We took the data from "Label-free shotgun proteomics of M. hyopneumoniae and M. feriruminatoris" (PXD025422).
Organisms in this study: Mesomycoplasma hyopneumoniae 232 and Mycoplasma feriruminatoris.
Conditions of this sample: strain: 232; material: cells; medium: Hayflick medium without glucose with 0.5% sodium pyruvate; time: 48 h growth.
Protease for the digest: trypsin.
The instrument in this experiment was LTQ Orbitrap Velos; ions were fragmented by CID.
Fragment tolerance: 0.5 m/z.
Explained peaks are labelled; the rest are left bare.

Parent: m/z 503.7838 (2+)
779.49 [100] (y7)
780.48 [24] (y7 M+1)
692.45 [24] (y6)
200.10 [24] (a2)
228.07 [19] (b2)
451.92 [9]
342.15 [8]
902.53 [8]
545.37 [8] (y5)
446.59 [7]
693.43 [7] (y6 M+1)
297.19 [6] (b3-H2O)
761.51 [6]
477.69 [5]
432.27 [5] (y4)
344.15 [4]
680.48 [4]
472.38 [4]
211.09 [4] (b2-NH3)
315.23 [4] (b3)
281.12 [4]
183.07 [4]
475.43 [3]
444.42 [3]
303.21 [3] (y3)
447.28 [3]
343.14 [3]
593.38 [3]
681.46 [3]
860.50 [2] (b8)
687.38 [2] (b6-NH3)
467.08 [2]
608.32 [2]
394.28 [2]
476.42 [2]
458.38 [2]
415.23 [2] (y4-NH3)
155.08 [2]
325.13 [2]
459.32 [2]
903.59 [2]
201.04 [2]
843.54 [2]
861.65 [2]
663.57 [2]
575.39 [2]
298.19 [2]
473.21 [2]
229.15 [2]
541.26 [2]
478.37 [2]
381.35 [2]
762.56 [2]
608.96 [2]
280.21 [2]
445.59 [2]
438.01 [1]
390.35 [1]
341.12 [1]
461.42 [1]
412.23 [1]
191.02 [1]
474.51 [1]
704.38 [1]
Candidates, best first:
  NLSFLEGVK (0.99)
Chemical formula: C46H75N11O14; Monoisotopic mass: 1005.5495 Da; Share of listed intensity explained: 63%; Cleavages seen: 6 of 8; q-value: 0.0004; Organism: Mesomycoplasma hyopneumoniae